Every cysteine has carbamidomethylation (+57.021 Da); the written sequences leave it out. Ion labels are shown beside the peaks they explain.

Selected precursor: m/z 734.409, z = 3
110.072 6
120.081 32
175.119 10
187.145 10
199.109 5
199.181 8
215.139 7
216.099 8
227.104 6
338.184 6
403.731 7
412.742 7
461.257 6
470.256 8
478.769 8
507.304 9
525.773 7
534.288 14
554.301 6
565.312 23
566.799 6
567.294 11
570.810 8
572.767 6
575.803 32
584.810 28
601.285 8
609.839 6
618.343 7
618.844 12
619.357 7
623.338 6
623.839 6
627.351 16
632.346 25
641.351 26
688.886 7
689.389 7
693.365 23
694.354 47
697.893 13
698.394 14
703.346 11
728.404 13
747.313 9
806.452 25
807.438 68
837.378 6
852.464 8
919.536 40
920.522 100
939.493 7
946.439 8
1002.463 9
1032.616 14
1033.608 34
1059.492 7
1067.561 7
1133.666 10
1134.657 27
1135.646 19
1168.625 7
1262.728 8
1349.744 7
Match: unknown
Measured neutral mass: 2200.205 Da

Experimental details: The sample material stems from Homo sapiens. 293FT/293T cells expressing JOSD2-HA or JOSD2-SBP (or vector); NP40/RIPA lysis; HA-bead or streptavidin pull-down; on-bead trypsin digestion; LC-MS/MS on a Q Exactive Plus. Conditions of this sample: material: cell lysate affinity pull-down. The proteins were cleaved with trypsin. Spectra from Q Exactive Plus, fragmentation method HCD.